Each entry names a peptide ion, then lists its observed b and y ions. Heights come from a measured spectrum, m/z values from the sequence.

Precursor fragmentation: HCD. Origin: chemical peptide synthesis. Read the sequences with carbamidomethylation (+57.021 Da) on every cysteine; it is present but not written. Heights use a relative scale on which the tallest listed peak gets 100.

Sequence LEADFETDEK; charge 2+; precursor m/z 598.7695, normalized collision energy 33
1083.448 (26) <y9>
954.405 (100) <y8>
883.368 (26) <y7>
768.341 (35) <y6>
621.273 (20) <y5>
492.230 (33) <y4>
429.198 (3) <b4>
391.182 (16) <y3>
384.674 (1) <y6(2+)>
314.171 (7) <b3>
276.155 (23) <y2>
243.134 (82) <b2>
147.113 (7) <y1>

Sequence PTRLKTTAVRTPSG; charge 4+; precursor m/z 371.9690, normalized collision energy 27
697.436 (2) <b6>
616.341 (5) <y6>
613.372 (9) <b11(2+)>
596.388 (18) <b5>
562.849 (4) <b10(2+)>
517.273 (14) <y5>
470.612 (26) <b13(3+)>
468.293 (5) <b4>
441.602 (6) <b12(3+)>
435.264 (19) <b8(2+)>
409.251 (100) <b11(3+)>
399.745 (9) <b7(2+)>
375.568 (43) <b10(3+)>
355.209 (3) <b3>
349.221 (14) <b6(2+)>
298.698 (15) <b5(2+)>
290.512 (2) <b8(3+)>
260.124 (3) <y3>
199.108 (2) <b2>
163.071 (7) <y2>

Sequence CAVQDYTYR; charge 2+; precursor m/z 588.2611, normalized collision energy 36
1015.484 (17) <y8>
944.447 (89) <y7>
845.379 (95) <y6>
717.320 (50) <y5>
602.293 (85) <y4>
439.230 (14) <y3>
338.182 (10) <y2>
331.143 (42) <b3>
232.075 (100) <b2>
175.119 (34) <y1>

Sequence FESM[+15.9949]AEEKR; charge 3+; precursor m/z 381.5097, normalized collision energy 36
779.372 (2) <y6>
632.336 (100) <y5>
561.299 (45) <y4>
433.705 (1) <y7(2+)>
432.257 (35) <y3>
390.189 (4) <y6(2+)>
316.672 (13) <y5(2+)>
303.214 (52) <y2>
277.118 (6) <b2>
175.119 (63) <y1>

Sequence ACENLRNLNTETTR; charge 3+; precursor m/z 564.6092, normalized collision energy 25
971.473 (2) <b8>
948.474 (1) <y8>
858.389 (4) <b7>
810.892 (9) <y13(2+)>
744.346 (1) <b6>
730.876 (100) <y12(2+)>
721.348 (16) <y6>
666.355 (26) <y11(2+)>
609.333 (8) <y10(2+)>
607.305 (17) <y5>
593.785 (2) <b10(2+)>
588.245 (2) <b5>
552.791 (13) <y9(2+)>
543.261 (6) <b9(2+)>
506.257 (8) <y4>
486.240 (7) <b8(2+)>
475.161 (1) <b4>
429.698 (5) <b7(2+)>
377.214 (7) <y3>
372.677 (2) <b6(2+)>
361.118 (3) <b3>
304.156 (2) <y5(2+)>
232.075 (26) <b2>

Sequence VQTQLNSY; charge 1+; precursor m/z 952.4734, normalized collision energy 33
771.400 (6) <b7>
725.346 (3) <y6>
684.367 (4) <b6>
624.299 (4) <y5>
570.325 (24) <b5>
496.240 (8) <y4>
457.241 (34) <b4>
383.156 (6) <y3>
329.182 (26) <b3>
269.113 (9) <y2>
228.134 (100) <b2>

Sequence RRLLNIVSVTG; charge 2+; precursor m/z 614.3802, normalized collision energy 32
1051.673 (9) <b9>
952.605 (4) <b8>
865.573 (10) <b7>
766.505 (6) <b6>
576.864 (37) <b10(2+)>
539.378 (4) <b4>
526.340 (54) <b9(2+)>
476.806 (100) <b8(2+)>
433.290 (49) <b7(2+)>
426.294 (3) <b3>
383.756 (29) <b6(2+)>
327.214 (16) <b5(2+)>
313.210 (7) <b2>
276.155 (4) <y3>
177.087 (47) <y2>

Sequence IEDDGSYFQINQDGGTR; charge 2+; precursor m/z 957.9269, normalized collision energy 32
1801.762 (2) <y16>
1672.720 (14) <y15>
1557.693 (8) <y14>
1442.666 (18) <y13>
1385.644 (15) <y12>
1298.612 (37) <y11>
1168.516 (1) <b10>
1135.549 (84) <y10>
1055.432 (4) <b9>
988.481 (67) <y9>
927.373 (3) <b8>
860.422 (69) <y8>
780.305 (4) <b7>
747.338 (100) <y7>
633.295 (21) <y6>
617.241 (5) <b6>
530.209 (3) <b5>
505.237 (22) <y5>
473.188 (6) <b4>
390.210 (72) <y4>
358.161 (10) <b3>
333.188 (6) <y3>
276.167 (3) <y2>
243.134 (25) <b2>
175.119 (9) <y1>

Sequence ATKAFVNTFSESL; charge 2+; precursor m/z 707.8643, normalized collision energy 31
1283.627 (2) <b12>
1242.636 (3) <y11>
1196.595 (13) <b11>
1067.552 (7) <b10>
980.520 (15) <b9>
833.452 (21) <b8>
732.404 (12) <b7>
683.325 (3) <y6>
672.346 (2) <y12(2+)>
642.317 (3) <b12(2+)>
618.361 (31) <b6>
598.801 (2) <b11(2+)>
582.277 (5) <y5>
519.293 (21) <b5>
490.764 (1) <b9(2+)>
435.209 (9) <y4>
417.229 (6) <b8(2+)>
372.224 (19) <b4>
366.706 (2) <b7(2+)>
348.177 (7) <y3>
301.187 (5) <b3>
219.134 (100) <y2>
173.092 (8) <b2>
132.102 (30) <y1>

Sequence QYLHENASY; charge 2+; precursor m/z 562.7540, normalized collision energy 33
943.427 (9) <b8>
856.395 (17) <b7>
833.379 (5) <y7>
785.358 (12) <b6>
671.315 (10) <b5>
542.272 (5) <b4>
428.701 (3) <b7(2+)>
405.213 (4) <b3>
393.182 (8) <b6(2+)>
292.129 (8) <b2>
269.113 (46) <y2>
182.081 (100) <y1>

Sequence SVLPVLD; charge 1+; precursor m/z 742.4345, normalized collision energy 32
609.397 (3) <b6>
556.334 (15) <y5>
496.313 (10) <b5>
443.250 (100) <y4>
397.245 (18) <b4>
346.197 (5) <y3>
300.192 (14) <b3>
247.129 (28) <y2>
187.108 (23) <b2>

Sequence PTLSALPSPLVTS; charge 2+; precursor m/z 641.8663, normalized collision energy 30
1076.635 (23) <b11>
977.567 (74) <b10>
864.483 (4) <b9>
813.472 (7) <y8>
767.430 (48) <b8>
700.388 (26) <y7>
680.398 (9) <b7>
583.345 (79) <b6>
516.303 (24) <y5>
470.261 (36) <b5>
399.224 (12) <b4>
312.192 (9) <b3>
306.166 (7) <y3>
207.098 (100) <y2>
199.108 (14) <b2>
106.050 (12) <y1>

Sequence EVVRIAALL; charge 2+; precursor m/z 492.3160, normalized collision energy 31
852.530 (64) <b8>
755.514 (19) <y7>
739.446 (100) <b7>
668.409 (14) <b6>
656.445 (5) <y6>
597.372 (3) <b5>
484.288 (3) <b4>
370.227 (5) <b7(2+)>
334.708 (4) <b6(2+)>
316.223 (1) <y3>
245.186 (25) <y2>
229.118 (5) <b2>
132.102 (53) <y1>

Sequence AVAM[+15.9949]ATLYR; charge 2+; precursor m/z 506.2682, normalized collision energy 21
841.424 (59) <y7>
837.417 (1) <b8>
674.354 (1) <b7>
623.351 (31) <y5>
561.270 (3) <b6>
552.314 (18) <y4>
470.750 (11) <y8(2+)>
460.222 (6) <b5>
451.266 (8) <y3>
421.215 (100) <y7(2+)>
389.185 (7) <b4>
338.182 (7) <y2>
242.150 (14) <b3>
175.119 (14) <y1>
171.113 (36) <b2>